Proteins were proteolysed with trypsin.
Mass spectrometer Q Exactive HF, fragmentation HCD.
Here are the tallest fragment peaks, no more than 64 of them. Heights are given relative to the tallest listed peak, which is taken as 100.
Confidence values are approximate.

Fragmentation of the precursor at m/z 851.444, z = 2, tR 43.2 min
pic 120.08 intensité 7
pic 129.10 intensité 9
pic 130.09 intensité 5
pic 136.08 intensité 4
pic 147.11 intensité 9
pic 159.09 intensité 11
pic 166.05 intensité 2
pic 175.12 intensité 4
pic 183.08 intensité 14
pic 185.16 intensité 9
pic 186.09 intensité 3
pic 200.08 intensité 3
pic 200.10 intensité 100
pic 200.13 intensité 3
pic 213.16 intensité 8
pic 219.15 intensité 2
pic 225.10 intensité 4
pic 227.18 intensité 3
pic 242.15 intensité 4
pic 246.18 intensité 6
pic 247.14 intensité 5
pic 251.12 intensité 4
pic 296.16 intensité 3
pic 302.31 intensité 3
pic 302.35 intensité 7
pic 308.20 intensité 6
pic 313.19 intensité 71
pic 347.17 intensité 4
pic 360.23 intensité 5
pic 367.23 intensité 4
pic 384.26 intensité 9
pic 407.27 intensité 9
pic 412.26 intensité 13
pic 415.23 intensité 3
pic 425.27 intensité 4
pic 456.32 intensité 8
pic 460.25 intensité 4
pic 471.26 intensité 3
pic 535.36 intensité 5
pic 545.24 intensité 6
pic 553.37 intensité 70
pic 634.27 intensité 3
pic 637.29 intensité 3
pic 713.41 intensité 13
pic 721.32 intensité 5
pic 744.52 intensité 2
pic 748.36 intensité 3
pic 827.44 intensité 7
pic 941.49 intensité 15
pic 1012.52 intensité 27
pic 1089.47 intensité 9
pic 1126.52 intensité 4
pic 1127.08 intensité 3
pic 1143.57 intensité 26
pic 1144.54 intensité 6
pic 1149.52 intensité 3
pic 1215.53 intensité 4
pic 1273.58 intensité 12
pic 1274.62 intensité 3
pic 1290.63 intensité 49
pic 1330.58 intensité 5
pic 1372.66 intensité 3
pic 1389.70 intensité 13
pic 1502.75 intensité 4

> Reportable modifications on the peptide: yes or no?
Yes. Reportable: carbamidomethylation on C10.

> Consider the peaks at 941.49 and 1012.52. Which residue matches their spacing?
Gap: 71.03 | Match: alanine (A) | Residue mass: 71.04

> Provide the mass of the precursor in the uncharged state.
Using (m/z − 1.00728) × 2, the mass is 1700.873 Da.

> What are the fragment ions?
m/z 147.11: y1+ +K
m/z 246.18: y2+ +V
m/z 456.32: y4+ +PL
m/z 553.37: y5+ +P
m/z 827.44: y7+ +NC(+57.02)
m/z 941.49: y8+ +N
m/z 1012.52: y9+ +A
m/z 1143.57: y10+ +M
m/z 1290.63: y11+ +F
m/z 1389.70: y12+ +V
m/z 200.10: b2+ +AQ
m/z 313.19: b3+ +L
m/z 412.26: b4+ +V
m/z 1149.52: b10+
m/z 129.10: y1-H2O+
m/z 130.09: y1-NH3+
m/z 183.08: b2-NH3+
m/z 296.16: b3-NH3+
m/z 384.26: a4+
m/z 185.16: internal LV-CO
m/z 186.09: internal AN
m/z 213.16: internal LV
m/z 219.15: internal VF-CO
m/z 242.15: internal QL
m/z 247.14: internal VF
m/z 308.20: internal PPL
m/z 360.23: internal LVF
m/z 407.27: internal PPLV
m/z 120.08: F immonium

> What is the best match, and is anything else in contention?
1. AQLVFMANNC(+57.02)PPLVK	99%

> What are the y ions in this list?
y1, y2, y4, y5, y7, y8, y9, y10, y11 and y12.

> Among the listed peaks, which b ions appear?
b2, b3, b4 and b10.

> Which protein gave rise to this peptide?
LSU ribosomal protein L30E (QR46_4426, A0A132NNE0), residues 43 to 57.